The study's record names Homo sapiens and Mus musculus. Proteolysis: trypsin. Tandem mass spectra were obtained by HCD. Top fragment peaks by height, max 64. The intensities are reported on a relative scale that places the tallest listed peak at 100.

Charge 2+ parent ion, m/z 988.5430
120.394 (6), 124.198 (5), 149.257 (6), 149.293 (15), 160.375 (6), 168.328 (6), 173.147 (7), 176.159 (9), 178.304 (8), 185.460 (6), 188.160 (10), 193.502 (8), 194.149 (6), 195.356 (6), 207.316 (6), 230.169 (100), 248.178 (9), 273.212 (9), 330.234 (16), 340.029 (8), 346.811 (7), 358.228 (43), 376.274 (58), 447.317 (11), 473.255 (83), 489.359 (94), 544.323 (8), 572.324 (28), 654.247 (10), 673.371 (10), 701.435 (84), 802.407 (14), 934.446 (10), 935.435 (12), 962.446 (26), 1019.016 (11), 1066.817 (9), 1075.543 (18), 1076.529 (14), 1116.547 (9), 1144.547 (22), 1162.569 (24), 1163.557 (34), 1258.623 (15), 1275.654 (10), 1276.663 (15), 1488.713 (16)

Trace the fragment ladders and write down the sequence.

Precursor m/z 988.5430, charge 2+, neutral mass 1975.071 Da.

y ladder as read from the C-terminus, with water plus a proton (19.018) as the base:
y1 376.274: +357.256 = K(+229.16)
y2 489.359: +113.085 = L/I
y4 701.435: +212.076 = a gap (could be D + P, in either order)
From the last y ion up to MH+: 1274.64 = a stretch that the mass alone does not identify

The b ions, taken from the N-terminus, build up from a proton (1.007):
b1 358.228: +357.221 = Q with the terminal +229.16
b2 473.255: +115.027 = D
b3 572.324: +99.069 = V
b5 802.407: +230.083 = a gap (could be E + T, in either order)
b6 962.446: +160.039 = C(+57.02)
b7 1075.543: +113.097 = L/I
b8 1162.569: +87.026 = S
b9 1275.654: +113.085 = L/I

So far the sequence reads (+229.16)-QDV<230.083>C(+57.02)LSL<212.076>LK(+229.16), with masses in place of the unread parts. L = Leu or Ile.

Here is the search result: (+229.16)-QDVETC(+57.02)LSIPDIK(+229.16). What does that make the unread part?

Gap 230.083 -> ET (230.090)
Gap 212.076 -> PD (212.080)
Calculated mass 1975.070 Da; observed 1975.071 Da.

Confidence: 98%
Interpreted peaks: y1 (376.274) | y2 (489.359) | y4 (701.435) | b1 (358.228) | b2 (473.255) | b3 (572.324) | b5 (802.407) | b6 (962.446) | b7 (1075.543) | b8 (1162.569) | b9 (1275.654) | b8-H2O (1144.547) | b9-NH3 (1258.623) | a1 (330.234) | a3 (544.323) | a6 (934.446) | intact tag (230.169) | b9 iso1 (1276.663)